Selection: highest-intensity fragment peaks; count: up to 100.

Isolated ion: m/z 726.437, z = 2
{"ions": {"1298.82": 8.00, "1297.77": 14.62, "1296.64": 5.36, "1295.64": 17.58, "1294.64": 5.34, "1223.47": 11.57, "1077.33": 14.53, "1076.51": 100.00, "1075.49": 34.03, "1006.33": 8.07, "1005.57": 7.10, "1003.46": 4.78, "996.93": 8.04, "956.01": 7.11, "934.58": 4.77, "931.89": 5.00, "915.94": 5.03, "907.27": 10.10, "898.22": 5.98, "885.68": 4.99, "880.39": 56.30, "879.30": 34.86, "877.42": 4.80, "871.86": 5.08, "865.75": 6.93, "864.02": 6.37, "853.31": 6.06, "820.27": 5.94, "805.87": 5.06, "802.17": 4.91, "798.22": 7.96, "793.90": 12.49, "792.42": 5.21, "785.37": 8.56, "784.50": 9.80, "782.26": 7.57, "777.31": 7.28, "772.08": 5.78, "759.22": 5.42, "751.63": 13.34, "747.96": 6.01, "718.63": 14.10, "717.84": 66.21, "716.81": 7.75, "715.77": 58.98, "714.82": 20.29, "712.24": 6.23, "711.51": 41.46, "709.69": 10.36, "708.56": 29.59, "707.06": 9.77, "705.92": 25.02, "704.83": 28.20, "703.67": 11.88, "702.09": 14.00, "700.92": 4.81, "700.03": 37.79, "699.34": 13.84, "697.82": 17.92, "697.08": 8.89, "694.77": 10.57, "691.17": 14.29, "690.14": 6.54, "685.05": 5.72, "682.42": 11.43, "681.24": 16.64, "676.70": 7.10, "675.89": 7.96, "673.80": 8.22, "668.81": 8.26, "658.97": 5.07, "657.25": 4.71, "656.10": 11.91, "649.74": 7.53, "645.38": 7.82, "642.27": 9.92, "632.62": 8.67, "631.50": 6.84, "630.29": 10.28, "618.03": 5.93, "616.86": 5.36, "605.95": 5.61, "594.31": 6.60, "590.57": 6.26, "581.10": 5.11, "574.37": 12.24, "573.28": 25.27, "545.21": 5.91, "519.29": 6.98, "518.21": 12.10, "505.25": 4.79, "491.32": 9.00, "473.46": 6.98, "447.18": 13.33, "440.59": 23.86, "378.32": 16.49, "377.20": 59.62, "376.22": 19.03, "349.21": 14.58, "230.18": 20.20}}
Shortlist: {"(tmt)-FPVPTYAAK(tmt)": "99%"}
Modifications: a TMT 6/10/11-plex tag on the N-terminus and a TMT 6/10/11-plex tag on K9
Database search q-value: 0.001
Protein's organism: Mus musculus
Measured neutral mass: 1450.859 Da
Stretches of unproven order: P2-V3, P4-T5
Marked peaks: {"b8": 1076.51, "p-H2O(2+)": 717.84, "b1": 377.20, "y6": 879.30, "y8": 1075.49, "b3": 573.28, "y1": 376.22, "y4": 681.24, "b1+i": 378.32, "a1": 349.21, "b8+i": 1077.33, "y2": 447.18, "b3+i": 574.37, "y3": 518.21, "b7": 1005.57, "a3": 545.21, "b6": 934.58}

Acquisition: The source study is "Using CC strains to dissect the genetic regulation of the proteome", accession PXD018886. Origin (species): Mus musculus. Sample details: material: liver; strain: Collaborative Cross inbred strains (mixed); mixed: 10 Collaborative Cross mice of both sexes plus pooled reference channel. The digestion used trypsin. Mass spectrometer Orbitrap Fusion Lumos, fragmentation CID. MS2 resolution: low (0.5 m/z tolerance).